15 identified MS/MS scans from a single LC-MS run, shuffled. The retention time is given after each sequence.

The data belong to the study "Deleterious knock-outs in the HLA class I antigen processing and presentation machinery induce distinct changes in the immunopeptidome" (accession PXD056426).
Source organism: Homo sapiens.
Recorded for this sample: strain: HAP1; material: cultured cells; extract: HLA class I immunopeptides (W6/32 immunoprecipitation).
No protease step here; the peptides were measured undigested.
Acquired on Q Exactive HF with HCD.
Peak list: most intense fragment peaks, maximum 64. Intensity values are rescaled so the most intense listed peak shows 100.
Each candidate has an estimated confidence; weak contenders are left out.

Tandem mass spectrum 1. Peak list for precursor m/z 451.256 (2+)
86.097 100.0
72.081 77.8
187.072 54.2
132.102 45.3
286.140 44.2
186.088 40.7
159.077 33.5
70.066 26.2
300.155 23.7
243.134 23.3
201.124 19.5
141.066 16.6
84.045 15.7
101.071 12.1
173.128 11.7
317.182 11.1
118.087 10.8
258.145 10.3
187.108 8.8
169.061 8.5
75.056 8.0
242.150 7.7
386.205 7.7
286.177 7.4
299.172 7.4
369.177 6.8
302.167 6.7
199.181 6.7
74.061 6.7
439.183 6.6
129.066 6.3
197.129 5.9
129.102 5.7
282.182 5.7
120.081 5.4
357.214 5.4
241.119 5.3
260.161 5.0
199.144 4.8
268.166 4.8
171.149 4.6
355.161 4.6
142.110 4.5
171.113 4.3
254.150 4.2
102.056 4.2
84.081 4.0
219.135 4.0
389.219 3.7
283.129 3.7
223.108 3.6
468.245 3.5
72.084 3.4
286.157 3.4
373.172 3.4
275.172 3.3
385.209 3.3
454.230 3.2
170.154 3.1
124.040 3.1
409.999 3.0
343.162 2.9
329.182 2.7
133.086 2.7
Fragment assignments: 132.102 = y1; 260.161 = y2; 317.182 = y3; 187.072 = b2; 286.140 = b3; 385.209 = b4; 242.150 = y2-H2O; 243.134 = y2-NH3; 299.172 = y3-H2O; 300.155 = y3-NH3; 169.061 = b2-H2O; 454.230 = b5-H2O; 159.077 = a2; 258.145 = a3; 357.214 = a4; 171.113 = internal IG; 171.149 = internal VV-CO; 173.128 = internal SI-CO; 186.088 = internal GQ; 187.108 = internal VS; 199.144 = internal VV; 201.124 = internal SI; 268.166 = internal VVS-H2O; 286.177 = internal VVS; 386.205 = internal SIGQ; 72.081 = Imm-V; 84.045 = Imm-E-H2O; 86.097 = Imm-L/I; 101.071 = Imm-Q; 102.056 = Imm-E
Putative peptide: GEVVSIGQL (confidence 99%)
tR = 91.1 min

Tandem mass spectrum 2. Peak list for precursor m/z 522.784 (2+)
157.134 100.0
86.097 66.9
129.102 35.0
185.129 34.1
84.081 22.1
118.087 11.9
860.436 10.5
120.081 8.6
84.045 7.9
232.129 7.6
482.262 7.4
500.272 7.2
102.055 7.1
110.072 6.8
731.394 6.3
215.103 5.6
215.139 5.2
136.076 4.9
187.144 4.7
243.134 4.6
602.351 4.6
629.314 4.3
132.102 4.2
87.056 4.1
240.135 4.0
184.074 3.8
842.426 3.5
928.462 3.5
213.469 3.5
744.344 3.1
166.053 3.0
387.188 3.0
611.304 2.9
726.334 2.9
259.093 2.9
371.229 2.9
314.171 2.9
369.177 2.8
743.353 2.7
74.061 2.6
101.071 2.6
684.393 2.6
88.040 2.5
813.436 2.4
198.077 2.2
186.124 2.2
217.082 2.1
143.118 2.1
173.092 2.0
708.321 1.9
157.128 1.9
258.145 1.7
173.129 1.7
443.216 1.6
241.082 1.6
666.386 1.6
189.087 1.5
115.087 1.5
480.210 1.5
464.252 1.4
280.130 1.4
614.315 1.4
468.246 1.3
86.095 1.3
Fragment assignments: 118.087 = y1; 232.129 = y2; 602.351 = y5; 731.394 = y6; 860.436 = y7; 185.129 = b2; 314.171 = b3; 443.216 = b4; 684.393 = b6; 813.436 = b7; 215.103 = y2-NH3; 842.426 = y7-H2O; 666.386 = b6-H2O; 157.134 = a2; 215.139 = internal LE-CO; 240.135 = internal EK-H2O; 241.082 = internal EE-H2O; 243.134 = internal LE; 258.145 = internal EK; 259.093 = internal EE; 369.177 = internal EEK-H2O; 371.229 = internal EKL; 387.188 = internal EEK; 500.272 = internal LEEK; 84.045 = Imm-E-H2O; 84.081 = Imm-K-NH3; 86.097 = Imm-L/I; 87.056 = Imm-N; 102.055 = Imm-E
Putative peptide: ALEEKLENV (confidence 99%)
tR = 57.0 min

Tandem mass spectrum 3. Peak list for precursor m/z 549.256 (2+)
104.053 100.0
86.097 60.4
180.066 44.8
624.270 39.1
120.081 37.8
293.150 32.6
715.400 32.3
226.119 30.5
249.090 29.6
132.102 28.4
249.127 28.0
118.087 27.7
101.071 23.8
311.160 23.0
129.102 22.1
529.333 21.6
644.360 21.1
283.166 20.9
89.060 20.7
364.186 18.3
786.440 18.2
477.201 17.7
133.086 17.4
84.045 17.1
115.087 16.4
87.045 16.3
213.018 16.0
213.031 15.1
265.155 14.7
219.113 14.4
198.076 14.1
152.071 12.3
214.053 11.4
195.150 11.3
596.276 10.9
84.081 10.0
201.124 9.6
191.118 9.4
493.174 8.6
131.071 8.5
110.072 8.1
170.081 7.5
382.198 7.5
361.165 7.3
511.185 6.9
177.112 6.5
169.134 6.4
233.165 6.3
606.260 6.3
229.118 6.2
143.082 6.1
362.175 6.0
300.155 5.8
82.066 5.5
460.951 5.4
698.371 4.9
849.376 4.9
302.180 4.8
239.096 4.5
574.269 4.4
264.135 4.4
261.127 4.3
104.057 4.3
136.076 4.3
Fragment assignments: 118.087 = y1; 249.127 = y2; 249.090 = b2; 362.175 = b3; 477.201 = b4; 624.270 = b5; 849.376 = b7; 606.260 = b5-H2O; 596.276 = a5; 84.045 = Imm-Q-NH3; 86.097 = Imm-L/I; 101.071 = Imm-Q; 104.053 = Imm-M; 120.081 = Imm-F
Putative peptide: TM[Oxidation]IDFPQMV (confidence 99%)
tR = 106.2 min

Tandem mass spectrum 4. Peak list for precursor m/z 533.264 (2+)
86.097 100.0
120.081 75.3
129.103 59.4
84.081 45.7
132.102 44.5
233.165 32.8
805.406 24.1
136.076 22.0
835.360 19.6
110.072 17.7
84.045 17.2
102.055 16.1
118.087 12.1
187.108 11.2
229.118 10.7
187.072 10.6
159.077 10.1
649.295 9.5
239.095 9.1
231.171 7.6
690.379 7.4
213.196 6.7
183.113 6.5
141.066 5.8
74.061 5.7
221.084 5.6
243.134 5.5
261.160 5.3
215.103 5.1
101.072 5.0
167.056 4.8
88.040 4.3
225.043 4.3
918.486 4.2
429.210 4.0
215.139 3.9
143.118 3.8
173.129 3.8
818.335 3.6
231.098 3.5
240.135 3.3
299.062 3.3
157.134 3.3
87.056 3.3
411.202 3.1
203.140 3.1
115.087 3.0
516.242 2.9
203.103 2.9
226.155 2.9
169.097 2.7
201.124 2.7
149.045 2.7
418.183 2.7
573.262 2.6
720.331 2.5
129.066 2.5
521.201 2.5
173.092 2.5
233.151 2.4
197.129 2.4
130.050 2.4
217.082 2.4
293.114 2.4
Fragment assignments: 132.102 = y1; 231.171 = y2; 187.072 = b2; 429.210 = b4; 516.242 = b5; 573.262 = b6; 720.331 = b7; 835.360 = b8; 418.183 = b8++; 411.202 = b4-H2O; 818.335 = b8-NH3; 159.077 = a2; 187.108 = internal DV-CO; 215.103 = internal DV; 84.045 = Imm-E-H2O; 84.081 = Imm-K-NH3; 86.097 = Imm-L/I; 87.056 = Imm-N; 88.040 = Imm-D; 102.055 = Imm-E; 120.081 = Imm-F
Putative peptide: GEKNSGFDVL (confidence 99%)
tR = 68.8 min

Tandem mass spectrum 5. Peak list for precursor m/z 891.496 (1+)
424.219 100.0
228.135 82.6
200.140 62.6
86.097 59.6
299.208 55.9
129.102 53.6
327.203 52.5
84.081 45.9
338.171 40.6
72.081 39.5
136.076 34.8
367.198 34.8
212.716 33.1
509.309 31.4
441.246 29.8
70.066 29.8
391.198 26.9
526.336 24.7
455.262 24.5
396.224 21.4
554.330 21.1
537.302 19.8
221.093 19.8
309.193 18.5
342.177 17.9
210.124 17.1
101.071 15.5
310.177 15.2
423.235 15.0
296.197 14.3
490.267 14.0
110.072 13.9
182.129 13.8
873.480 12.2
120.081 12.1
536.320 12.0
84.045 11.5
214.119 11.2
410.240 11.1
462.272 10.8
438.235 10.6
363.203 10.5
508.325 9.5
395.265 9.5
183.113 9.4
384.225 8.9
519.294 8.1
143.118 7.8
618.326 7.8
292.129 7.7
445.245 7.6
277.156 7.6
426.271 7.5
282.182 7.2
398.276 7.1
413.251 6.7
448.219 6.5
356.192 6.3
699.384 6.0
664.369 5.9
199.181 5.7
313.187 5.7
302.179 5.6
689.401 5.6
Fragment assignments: 338.171 = y3; 664.369 = y7; 228.135 = b2; 327.203 = b3; 384.225 = b4; 441.246 = b5; 554.330 = b6; 367.198 = b4-NH3; 423.235 = b5-H2O; 424.219 = b5-NH3; 536.320 = b6-H2O; 537.302 = b6-NH3; 699.384 = b7-H2O; 101.071 = a1; 200.140 = a2; 299.208 = a3; 413.251 = a5; 526.336 = a6; 873.480 = prec-H2O; 214.119 = internal VGG; 221.093 = internal YG; 277.156 = internal IY; 313.187 = internal VVGG; 391.198 = internal GGIY; 72.081 = Imm-V; 84.045 = Imm-Q-NH3; 86.097 = Imm-L/I; 136.076 = Imm-Y
Putative peptide: QVVGGIYGV (confidence 99%)
tR = 84.1 min

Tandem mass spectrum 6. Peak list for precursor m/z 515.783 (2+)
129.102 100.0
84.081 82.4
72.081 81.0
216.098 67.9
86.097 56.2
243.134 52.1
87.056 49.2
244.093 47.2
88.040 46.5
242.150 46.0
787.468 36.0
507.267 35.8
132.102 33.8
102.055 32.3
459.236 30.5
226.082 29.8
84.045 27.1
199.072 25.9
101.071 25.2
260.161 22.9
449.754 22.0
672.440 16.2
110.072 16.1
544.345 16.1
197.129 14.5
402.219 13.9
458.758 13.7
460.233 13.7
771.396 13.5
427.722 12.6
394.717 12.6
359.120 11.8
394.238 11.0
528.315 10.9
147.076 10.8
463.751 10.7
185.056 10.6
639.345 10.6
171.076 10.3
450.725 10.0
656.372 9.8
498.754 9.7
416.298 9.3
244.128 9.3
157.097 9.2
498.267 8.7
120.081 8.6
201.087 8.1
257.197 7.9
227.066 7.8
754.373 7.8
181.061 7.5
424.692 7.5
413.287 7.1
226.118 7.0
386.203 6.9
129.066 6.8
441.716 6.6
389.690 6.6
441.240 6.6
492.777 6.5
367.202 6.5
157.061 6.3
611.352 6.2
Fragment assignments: 132.102 = y1; 260.161 = y2; 544.345 = y5; 672.440 = y6; 787.468 = y7; 394.238 = y7++; 458.758 = y8++; 244.093 = b2; 359.120 = b3; 771.396 = b7; 386.203 = b7++; 242.150 = y2-H2O; 243.134 = y2-NH3; 449.754 = y8-H2O++; 226.082 = b2-H2O; 227.066 = b2-NH3; 754.373 = b7-NH3; 441.716 = b8-NH3++; 87.056 = a1; 216.098 = a2; 507.267 = prec-NH3++; 129.102 = internal GV-CO; 157.097 = internal GV; 244.128 = internal DK; 257.197 = internal KK; 413.287 = internal KKGV; 72.081 = Imm-V; 84.045 = Imm-E-H2O; 84.081 = Imm-K-NH3; 86.097 = Imm-L/I; 88.040 = Imm-D; 101.071 = Imm-Q; 102.055 = Imm-E
Putative peptide: NEDKKGVQL (confidence 99%)
tR = 27.5 min

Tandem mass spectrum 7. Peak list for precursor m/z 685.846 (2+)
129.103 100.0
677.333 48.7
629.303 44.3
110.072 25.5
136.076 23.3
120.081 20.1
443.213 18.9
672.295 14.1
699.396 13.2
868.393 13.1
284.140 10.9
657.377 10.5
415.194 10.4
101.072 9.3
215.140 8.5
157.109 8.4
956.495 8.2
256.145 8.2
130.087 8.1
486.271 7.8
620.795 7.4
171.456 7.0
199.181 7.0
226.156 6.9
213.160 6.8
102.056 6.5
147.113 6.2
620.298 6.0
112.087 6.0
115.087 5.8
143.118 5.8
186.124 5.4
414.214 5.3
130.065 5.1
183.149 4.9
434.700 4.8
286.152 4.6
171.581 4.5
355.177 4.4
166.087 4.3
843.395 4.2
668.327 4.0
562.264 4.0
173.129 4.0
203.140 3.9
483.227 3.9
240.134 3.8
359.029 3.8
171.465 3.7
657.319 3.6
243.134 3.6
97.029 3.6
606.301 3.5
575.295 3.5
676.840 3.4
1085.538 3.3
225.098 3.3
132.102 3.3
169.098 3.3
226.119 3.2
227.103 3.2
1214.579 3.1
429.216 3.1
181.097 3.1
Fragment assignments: 132.102 = y1; 203.140 = y2; 486.271 = y4; 699.396 = y6; 956.495 = y9; 1085.538 = y10; 1214.579 = y11; 286.152 = b2; 415.194 = b3; 672.295 = b6; 443.213 = b8++; 620.298 = b11++; 868.393 = b8-NH3; 434.700 = b8-NH3++; 483.227 = b9-NH3++; 676.840 = prec-H2O++; 677.333 = prec-NH3++; 355.177 = internal PWA; 102.056 = Imm-E; 112.087 = Imm-R-NH3; 620.795 = b11++ 13C
Putative peptide: REEGAEGRPWAL (confidence 99%)
tR = 57.8 min

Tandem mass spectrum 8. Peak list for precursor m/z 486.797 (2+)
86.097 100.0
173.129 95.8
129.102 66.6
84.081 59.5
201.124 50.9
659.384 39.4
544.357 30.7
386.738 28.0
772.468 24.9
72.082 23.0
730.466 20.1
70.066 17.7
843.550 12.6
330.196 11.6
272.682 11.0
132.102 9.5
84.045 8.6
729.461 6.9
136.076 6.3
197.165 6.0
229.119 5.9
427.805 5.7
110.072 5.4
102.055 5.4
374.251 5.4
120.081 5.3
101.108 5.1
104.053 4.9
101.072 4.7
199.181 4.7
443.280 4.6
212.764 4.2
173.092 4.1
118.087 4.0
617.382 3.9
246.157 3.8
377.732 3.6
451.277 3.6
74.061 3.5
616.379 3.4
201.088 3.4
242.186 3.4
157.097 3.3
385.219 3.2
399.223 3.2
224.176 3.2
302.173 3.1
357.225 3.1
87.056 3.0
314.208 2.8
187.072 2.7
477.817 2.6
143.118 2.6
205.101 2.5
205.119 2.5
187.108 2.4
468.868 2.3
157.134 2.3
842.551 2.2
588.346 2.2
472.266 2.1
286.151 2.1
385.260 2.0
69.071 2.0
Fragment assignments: 246.157 = y2; 374.251 = y3; 544.357 = y5; 272.682 = y5++; 659.384 = y6; 330.196 = y6++; 772.468 = y7; 386.738 = y7++; 443.280 = y8++; 201.124 = b2; 314.208 = b3; 357.225 = y3-NH3; 377.732 = y7-H2O++; 173.129 = a2; 229.119 = internal ID; 242.186 = internal IK; 399.223 = internal LIDG; 84.081 = Imm-K-NH3; 86.097 = Imm-L/I; 101.108 = Imm-K
Putative peptide: SLIDGIKRA (confidence 99%)
tR = 55.3 min

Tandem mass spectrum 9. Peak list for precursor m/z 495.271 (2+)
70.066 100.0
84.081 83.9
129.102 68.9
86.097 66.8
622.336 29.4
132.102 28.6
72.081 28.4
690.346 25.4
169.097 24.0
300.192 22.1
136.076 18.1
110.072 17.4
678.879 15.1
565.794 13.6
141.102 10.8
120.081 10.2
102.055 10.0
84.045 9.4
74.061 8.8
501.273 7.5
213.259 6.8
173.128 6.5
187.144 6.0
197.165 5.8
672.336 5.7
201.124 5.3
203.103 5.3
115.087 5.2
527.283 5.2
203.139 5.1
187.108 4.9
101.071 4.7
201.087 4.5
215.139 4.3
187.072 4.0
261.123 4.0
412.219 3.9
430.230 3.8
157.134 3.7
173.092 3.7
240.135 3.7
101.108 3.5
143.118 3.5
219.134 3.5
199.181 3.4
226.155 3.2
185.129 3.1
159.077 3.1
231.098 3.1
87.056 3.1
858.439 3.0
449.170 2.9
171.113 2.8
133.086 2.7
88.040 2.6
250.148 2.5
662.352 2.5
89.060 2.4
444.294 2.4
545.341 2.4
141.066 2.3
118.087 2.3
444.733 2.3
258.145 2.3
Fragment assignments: 132.102 = y1; 203.139 = y2; 300.192 = y3; 258.145 = b2; 430.230 = b4; 527.283 = b5; 690.346 = b6; 858.439 = b8; 185.129 = y2-H2O; 240.135 = b2-H2O; 412.219 = b4-H2O; 672.336 = b6-H2O; 101.108 = a1; 662.352 = a6; 70.066 = Imm-P; 74.061 = Imm-T; 84.045 = Imm-E-H2O; 84.081 = Imm-K-NH3; 86.097 = Imm-L/I; 102.055 = Imm-E; 136.076 = Imm-Y
Putative peptide: KEATPYPAL (confidence 99%)
tR = 62.1 min

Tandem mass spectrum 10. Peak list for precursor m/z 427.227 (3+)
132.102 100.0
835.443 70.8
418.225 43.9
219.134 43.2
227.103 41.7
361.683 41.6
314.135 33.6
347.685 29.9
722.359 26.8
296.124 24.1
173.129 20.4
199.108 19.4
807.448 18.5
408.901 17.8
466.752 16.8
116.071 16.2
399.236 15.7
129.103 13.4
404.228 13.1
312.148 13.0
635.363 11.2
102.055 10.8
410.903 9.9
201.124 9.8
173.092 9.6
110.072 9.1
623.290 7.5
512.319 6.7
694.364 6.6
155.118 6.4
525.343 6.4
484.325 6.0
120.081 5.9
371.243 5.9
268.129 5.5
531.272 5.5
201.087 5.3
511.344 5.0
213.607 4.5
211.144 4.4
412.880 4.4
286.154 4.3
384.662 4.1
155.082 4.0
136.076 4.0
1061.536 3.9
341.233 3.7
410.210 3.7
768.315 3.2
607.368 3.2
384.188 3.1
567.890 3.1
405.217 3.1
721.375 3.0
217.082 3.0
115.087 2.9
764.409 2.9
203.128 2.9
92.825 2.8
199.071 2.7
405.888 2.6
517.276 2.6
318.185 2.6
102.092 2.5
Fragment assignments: 132.102 = y1; 219.134 = y2; 201.087 = b2; 623.290 = b5; 312.148 = b5++; 722.359 = b6; 361.683 = b6++; 835.443 = b7; 418.225 = b7++; 466.752 = b8++; 1061.536 = b9; 531.272 = b9++; 201.124 = y2-H2O; 173.092 = a2; 694.364 = a6; 807.448 = a7; 199.071 = internal ES-H2O; 199.108 = internal PE-CO; 211.144 = internal LP; 217.082 = internal ES; 227.103 = internal PE; 286.154 = internal RE; 296.124 = internal PES-H2O; 314.135 = internal PES; 102.055 = Imm-E; 110.072 = Imm-H
Putative peptide: AEHREVLPESL (confidence 99%)
tR = 57.8 min

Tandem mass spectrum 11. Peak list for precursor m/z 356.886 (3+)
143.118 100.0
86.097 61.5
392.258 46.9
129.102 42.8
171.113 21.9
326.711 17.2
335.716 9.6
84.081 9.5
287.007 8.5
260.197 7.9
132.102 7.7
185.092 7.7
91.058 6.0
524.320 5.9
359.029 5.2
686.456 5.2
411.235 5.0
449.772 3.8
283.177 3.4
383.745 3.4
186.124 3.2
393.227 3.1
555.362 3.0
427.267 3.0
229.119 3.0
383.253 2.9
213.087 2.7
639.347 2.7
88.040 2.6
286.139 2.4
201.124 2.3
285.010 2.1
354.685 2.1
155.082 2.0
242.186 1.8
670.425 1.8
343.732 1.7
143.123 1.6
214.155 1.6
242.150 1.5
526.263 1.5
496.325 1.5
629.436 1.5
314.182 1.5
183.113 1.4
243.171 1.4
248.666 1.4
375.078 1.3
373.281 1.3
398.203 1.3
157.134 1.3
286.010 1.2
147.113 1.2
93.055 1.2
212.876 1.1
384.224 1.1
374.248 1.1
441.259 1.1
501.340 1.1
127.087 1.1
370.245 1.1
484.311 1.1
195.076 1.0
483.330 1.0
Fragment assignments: 132.102 = y1; 260.197 = y2; 373.281 = y3; 501.340 = y4; 629.436 = y5; 686.456 = y6; 343.732 = y6++; 392.258 = y7++; 449.772 = y8++; 171.113 = b2; 286.139 = b3; 242.186 = y2-H2O; 243.171 = y2-NH3; 483.330 = y4-H2O; 484.311 = y4-NH3; 383.745 = y7-NH3++; 441.259 = y8-NH3++; 143.118 = a2; 127.087 = internal PG-CO; 155.082 = internal PG; 185.092 = internal DP-CO; 186.124 = internal GK; 201.124 = internal LD-CO; 213.087 = internal DP; 214.155 = internal QI-CO; 229.119 = internal LD; 242.150 = internal QI; 283.177 = internal PGK; 314.182 = internal GKQ; 370.245 = internal KQI; 398.203 = internal DPGK; 411.235 = internal PGKQ; 427.267 = internal GKQI; 524.320 = internal PGKQI; 84.081 = Imm-K-NH3; 86.097 = Imm-L/I; 88.040 = Imm-D
Putative peptide: GLDPGKQIKL (confidence 99%)
tR = 60.8 min

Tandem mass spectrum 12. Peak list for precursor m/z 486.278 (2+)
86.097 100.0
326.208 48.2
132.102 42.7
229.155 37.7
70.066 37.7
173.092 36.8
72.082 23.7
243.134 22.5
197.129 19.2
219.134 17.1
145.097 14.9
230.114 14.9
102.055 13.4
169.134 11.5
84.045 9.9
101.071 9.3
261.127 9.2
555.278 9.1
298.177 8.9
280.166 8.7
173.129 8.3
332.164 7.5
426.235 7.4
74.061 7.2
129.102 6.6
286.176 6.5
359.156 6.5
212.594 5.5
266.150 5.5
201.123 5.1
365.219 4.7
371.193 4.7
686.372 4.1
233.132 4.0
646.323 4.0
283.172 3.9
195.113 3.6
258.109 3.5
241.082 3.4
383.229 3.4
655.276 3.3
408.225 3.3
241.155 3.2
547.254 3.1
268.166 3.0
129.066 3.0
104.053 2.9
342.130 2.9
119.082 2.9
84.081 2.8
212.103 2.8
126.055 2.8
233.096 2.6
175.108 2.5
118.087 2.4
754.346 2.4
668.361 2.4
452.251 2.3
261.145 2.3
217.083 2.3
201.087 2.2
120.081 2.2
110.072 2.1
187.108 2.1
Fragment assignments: 132.102 = y1; 261.145 = y2; 686.372 = y6; 173.092 = b2; 286.176 = b3; 383.229 = b4; 243.134 = y2-H2O; 371.193 = y3-H2O; 668.361 = y6-H2O; 268.166 = b3-H2O; 365.219 = b4-H2O; 74.061 = a1; 145.097 = a2; 169.134 = internal PV-CO; 173.129 = internal VT-CO; 197.129 = internal PV; 201.123 = internal VT; 212.103 = internal TQ-H2O; 230.114 = internal TQ; 258.109 = internal QE; 280.166 = internal PVT-H2O; 298.177 = internal PVT; 359.156 = internal TQE; 426.235 = internal PVTQ; 555.278 = internal PVTQE; 70.066 = Imm-P; 72.082 = Imm-V; 84.045 = Imm-E-H2O; 86.097 = Imm-L/I; 101.071 = Imm-Q; 102.055 = Imm-E
Putative peptide: TAIPVTQEL (confidence 98%)
tR = 85.9 min

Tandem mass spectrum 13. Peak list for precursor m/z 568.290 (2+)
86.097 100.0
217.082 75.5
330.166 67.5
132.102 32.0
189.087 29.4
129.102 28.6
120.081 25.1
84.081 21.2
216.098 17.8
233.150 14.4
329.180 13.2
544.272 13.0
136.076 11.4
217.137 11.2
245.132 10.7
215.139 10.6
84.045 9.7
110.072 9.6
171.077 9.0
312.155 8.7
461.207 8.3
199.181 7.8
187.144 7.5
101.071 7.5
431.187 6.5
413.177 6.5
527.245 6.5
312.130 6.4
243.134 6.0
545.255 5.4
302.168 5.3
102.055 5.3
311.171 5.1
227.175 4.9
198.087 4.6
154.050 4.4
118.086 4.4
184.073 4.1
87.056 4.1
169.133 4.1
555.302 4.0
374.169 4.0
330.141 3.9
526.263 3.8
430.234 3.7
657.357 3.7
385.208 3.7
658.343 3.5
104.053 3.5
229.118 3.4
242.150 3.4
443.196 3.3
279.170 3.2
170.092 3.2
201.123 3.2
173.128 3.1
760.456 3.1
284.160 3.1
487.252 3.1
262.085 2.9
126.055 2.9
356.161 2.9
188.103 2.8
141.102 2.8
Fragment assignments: 132.102 = y1; 233.150 = y2; 217.082 = b2; 330.166 = b3; 461.207 = b4; 215.139 = y2-H2O; 329.180 = y3-H2O; 430.234 = y4-H2O; 487.252 = y5-H2O; 544.272 = y6-H2O; 545.255 = y6-NH3; 657.357 = y7-H2O; 658.343 = y7-NH3; 312.155 = b3-H2O; 443.196 = b4-H2O; 189.087 = a2; 302.168 = a3; 188.103 = internal TN-CO; 198.087 = internal TN-H2O; 216.098 = internal TN; 217.137 = internal LM-CO; 243.134 = internal EL; 245.132 = internal LM; 330.141 = internal GGTN; 374.169 = internal GTNT; 84.045 = Imm-E-H2O; 86.097 = Imm-L/I; 87.056 = Imm-N; 102.055 = Imm-E; 104.053 = Imm-M
Putative peptide: SELMLGGTNTL (confidence 99%)
tR = 95.1 min

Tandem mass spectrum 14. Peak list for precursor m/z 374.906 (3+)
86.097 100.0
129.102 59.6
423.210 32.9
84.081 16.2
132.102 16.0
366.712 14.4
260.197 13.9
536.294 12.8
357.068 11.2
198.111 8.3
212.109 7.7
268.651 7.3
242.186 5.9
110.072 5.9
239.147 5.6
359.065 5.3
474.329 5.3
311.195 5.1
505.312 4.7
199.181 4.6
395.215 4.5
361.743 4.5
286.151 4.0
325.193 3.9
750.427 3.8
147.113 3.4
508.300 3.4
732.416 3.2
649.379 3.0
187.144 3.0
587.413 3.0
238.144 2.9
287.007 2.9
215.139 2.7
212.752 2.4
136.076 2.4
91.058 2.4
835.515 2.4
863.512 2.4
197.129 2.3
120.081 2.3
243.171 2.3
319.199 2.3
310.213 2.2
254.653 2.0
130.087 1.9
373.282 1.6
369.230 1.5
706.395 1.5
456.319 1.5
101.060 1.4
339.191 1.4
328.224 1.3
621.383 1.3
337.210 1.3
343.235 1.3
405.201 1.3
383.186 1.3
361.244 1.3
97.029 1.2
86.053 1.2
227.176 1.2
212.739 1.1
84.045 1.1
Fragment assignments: 132.102 = y1; 260.197 = y2; 373.282 = y3; 187.144 = y3++; 474.329 = y4; 587.413 = y5; 286.151 = b2; 423.210 = b3; 212.109 = b3++; 536.294 = b4; 268.651 = b4++; 649.379 = b5; 325.193 = b5++; 750.427 = b6; 863.512 = b7; 242.186 = y2-H2O; 243.171 = y2-NH3; 456.319 = y4-H2O; 405.201 = b3-H2O; 732.416 = b6-H2O; 366.712 = b6-H2O++; 395.215 = a3; 508.300 = a4; 621.383 = a5; 835.515 = a7; 369.230 = prec-NH3+++; 197.129 = internal IT-H2O; 199.181 = internal LI-CO; 215.139 = internal IT; 227.176 = internal LI; 310.213 = internal LIT-H2O; 328.224 = internal LIT; 343.235 = internal TLK; 84.045 = Imm-E-H2O; 84.081 = Imm-K-NH3; 86.097 = Imm-L/I; 110.072 = Imm-H
Putative peptide: REHLITLKL (confidence 99%)
tR = 63.1 min

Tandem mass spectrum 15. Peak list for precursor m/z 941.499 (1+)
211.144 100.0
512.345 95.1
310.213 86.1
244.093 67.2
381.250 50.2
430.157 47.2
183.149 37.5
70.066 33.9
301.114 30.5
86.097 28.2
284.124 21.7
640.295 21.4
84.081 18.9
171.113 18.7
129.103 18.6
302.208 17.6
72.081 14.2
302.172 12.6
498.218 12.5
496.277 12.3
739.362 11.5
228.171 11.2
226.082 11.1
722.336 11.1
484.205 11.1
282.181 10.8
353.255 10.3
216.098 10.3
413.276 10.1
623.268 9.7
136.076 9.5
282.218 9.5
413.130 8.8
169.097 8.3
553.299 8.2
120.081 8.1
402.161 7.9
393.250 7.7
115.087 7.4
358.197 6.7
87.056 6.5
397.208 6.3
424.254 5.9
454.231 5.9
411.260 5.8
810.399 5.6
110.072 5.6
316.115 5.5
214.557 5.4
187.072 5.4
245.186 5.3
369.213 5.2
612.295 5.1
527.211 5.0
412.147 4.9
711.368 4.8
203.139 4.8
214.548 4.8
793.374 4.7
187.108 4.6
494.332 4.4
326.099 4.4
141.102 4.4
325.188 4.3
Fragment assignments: 203.139 = y2; 302.208 = y3; 512.345 = y5; 244.093 = b2; 301.114 = b3; 430.157 = b4; 527.211 = b5; 640.295 = b6; 739.362 = b7; 810.399 = b8; 412.147 = b4-H2O; 413.130 = b4-NH3; 623.268 = b6-NH3; 722.336 = b7-NH3; 793.374 = b8-NH3; 87.056 = a1; 216.098 = a2; 402.161 = a4; 612.295 = a6; 711.368 = a7; 171.113 = internal VA; 183.149 = internal PL-CO; 187.072 = internal EG; 211.144 = internal PL; 284.124 = internal GEP; 310.213 = internal PLV; 316.115 = internal EGE; 381.250 = internal PLVA; 397.208 = internal GEPL; 70.066 = Imm-P; 72.081 = Imm-V; 86.097 = Imm-L/I
Putative peptide: NEGEPLVAL (confidence 99%)
tR = 92.9 min